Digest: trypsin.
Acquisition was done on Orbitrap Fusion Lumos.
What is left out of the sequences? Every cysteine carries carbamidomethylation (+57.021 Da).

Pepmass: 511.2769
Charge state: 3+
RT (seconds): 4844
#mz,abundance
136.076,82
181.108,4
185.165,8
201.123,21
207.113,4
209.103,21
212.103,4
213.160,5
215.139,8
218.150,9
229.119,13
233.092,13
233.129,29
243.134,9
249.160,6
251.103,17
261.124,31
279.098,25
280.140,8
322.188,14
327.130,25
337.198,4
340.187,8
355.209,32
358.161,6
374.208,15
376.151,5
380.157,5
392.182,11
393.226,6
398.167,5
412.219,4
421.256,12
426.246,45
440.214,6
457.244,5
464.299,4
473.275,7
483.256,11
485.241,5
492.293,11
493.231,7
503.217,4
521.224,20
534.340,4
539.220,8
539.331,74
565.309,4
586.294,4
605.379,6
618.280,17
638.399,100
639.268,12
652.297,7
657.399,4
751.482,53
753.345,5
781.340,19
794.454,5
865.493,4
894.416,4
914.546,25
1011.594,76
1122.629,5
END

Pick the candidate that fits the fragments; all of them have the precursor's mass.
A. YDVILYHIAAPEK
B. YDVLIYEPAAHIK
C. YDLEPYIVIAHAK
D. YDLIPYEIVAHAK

YDLEPYIVIAHAK, option C. Series b and y, matched ions: 1 for A, 2 for B, 14 for C and 7 for D.

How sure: firm
Fragment assignments:
136.076 → imm(Y)
181.108 → int(AH-CO)
185.165 → int(IV-CO)
201.123 → y2-NH3
209.103 → int(AH)
213.160 → int(IV)
215.139 → int(LE-CO)
218.150 → y2
229.119 → int(DL)
233.129 → int(PY-CO)
243.134 → int(LE)
251.103 → a2
261.124 → int(PY)
279.098 → b2
280.140 → int(AHA)
322.188 → int(IAH)
337.198 → y3-H2O
340.187 → int(LEP)
355.209 → y3
358.161 → int(DLE)
374.208 → int(PYI)
392.182 → b3
393.226 → int(IAHA)
421.256 → int(VIAH)
426.246 → y4
473.275 → int(PYIV)
493.231 → a4
503.217 → b4-H2O
521.224 → b4
539.331 → y5
618.280 → b5
638.399 → y6
657.399 → int(PYIVIA)
751.482 → y7
753.345 → a6
781.340 → b6
894.416 → b7
914.546 → y8
1011.594 → y9
1122.629 → y10-H2O